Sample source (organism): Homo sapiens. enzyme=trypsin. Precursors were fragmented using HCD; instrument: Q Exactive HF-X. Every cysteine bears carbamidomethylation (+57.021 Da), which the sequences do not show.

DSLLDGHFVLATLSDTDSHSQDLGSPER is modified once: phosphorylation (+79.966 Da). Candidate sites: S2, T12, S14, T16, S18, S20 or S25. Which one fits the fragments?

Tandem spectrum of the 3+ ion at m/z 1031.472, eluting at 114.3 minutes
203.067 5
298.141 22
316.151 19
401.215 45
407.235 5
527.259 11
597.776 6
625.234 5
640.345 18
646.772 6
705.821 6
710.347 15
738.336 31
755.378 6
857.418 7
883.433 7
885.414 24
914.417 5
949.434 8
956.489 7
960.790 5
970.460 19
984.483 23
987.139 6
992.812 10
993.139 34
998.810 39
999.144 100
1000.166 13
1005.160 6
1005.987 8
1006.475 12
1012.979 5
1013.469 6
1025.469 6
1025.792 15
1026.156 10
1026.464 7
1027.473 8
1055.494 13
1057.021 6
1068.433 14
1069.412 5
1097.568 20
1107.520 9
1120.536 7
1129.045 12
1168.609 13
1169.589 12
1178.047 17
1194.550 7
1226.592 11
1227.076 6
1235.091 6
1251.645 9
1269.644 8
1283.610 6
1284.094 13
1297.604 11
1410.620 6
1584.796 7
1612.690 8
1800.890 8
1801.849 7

S25 fits y5 at 625.234 and b21^2+ at 1120.536; the alternative, S20, fails to. Ion(s) b19^2+ at 1012.979, y9 at 1068.433 and b21^2+ at 1120.536: match for S25, no match for S18. S25, not T16, is consistent with y9 at 1068.433, b21^2+ at 1120.536 and b17 at 1800.890. Site = S25; peptide = DSLLDGHFVLATLSDTDSHSQDLGS(ph)PER.

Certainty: secure
Fragment assignments: 401.215 y3, 625.234 y5, 1068.433 y9, 646.772 y11^2+, 203.067 b2, 316.151 b3, 738.336 b7, 885.414 b8, 984.483 b9, 1097.568 b10, 1168.609 b11, 1269.644 b12, 1584.796 b15, 1800.890 b17, 1012.979 b19^2+, 1120.536 b21^2+, 1178.047 b22^2+, 527.259 y5-H3PO4, 640.345 y6-H3PO4, 755.378 y7-H3PO4, 883.433 y8-H3PO4, 970.460 y9-H3PO4, 1107.520 y10-H3PO4, 1194.550 y11-H3PO4, 597.776 y11-H3PO4^2+, 1410.620 y13-H3PO4, 705.821 y13-H3PO4^2+, 1612.690 y15-H3PO4, 949.434 y18-H3PO4^2+, 1005.987 y19-H3PO4^2+, 1055.494 y20-H3PO4^2+, 1129.045 y21-H3PO4^2+, 1283.610 y24-H3PO4^2+, 298.141 b3-H2O, 1251.645 b12-H2O, 1297.604 b25-H3PO4^2+, 710.347 a7, 857.418 a8, 956.489 a9, 998.810 precursor-H3PO4^3+, 1025.469 precursor-H2O^3+, 1025.792 precursor-NH3^3+, 999.144 precursor-H3PO4^3+ 13C